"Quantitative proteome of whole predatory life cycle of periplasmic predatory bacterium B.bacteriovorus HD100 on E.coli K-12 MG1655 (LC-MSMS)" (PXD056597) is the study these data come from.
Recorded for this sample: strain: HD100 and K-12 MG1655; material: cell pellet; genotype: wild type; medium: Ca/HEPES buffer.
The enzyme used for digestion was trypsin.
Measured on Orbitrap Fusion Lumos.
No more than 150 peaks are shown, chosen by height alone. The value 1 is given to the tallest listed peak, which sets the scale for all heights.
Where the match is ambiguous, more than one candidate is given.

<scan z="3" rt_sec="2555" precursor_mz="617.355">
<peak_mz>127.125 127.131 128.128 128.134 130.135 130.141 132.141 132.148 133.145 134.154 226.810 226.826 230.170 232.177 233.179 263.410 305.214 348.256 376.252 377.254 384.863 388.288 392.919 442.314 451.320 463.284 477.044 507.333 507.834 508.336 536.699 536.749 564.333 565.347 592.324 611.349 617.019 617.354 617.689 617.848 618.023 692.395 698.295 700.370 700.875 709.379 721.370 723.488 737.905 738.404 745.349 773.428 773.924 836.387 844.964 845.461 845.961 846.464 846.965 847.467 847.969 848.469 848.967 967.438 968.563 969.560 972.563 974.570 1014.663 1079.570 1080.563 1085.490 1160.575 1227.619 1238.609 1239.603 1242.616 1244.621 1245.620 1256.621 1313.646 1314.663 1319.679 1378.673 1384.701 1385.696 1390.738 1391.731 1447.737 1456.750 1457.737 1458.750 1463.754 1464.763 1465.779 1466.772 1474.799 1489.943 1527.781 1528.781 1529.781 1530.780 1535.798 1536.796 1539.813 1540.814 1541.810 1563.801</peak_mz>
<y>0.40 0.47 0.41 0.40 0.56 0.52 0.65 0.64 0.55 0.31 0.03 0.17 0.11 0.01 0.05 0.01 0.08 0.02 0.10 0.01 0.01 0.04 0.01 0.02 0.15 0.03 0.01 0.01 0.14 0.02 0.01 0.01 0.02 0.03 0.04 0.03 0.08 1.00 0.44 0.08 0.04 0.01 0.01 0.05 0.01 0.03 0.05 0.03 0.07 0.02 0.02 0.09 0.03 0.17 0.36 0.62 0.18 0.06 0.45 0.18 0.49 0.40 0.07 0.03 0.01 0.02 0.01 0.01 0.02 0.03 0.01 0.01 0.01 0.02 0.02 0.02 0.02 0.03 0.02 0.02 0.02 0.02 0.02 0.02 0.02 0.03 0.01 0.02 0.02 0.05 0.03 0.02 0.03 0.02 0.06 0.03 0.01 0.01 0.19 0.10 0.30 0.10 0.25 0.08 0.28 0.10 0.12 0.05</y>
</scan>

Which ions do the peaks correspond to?
127.125 → reporter
127.131 → reporter
128.128 → reporter
128.134 → reporter
130.135 → reporter
130.141 → reporter
132.141 → reporter
132.148 → reporter
133.145 → reporter
134.154 → reporter
305.214 → cleaved tag
348.256 → a1
376.252 → b1
377.254 → b1 isotope
442.314 → y2^2
451.320 → y1
463.284 → b2
507.834 → y3^2
508.336 → y3^2 isotope
564.333 → a3
565.347 → y4^2
592.324 → b3
611.349 → precursor-18^3
617.354 → precursor^3
617.689 → precursor^3 isotope
618.023 → precursor^3 2nd isotope
700.370 → b7^2
700.875 → b7^2 isotope
721.370 → b4
737.905 → y7^2
738.404 → y7^2 isotope
836.387 → b5
967.438 → b6
1014.663 → y3
1474.799 → y7

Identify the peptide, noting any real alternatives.
  [+304.2071]-ASEEDMK[+304.2071]K[+304.2071] - 0.99

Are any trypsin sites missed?
1 in total, after K7.

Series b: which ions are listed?
b1, b2, b3, b4, b5, b6 and b7.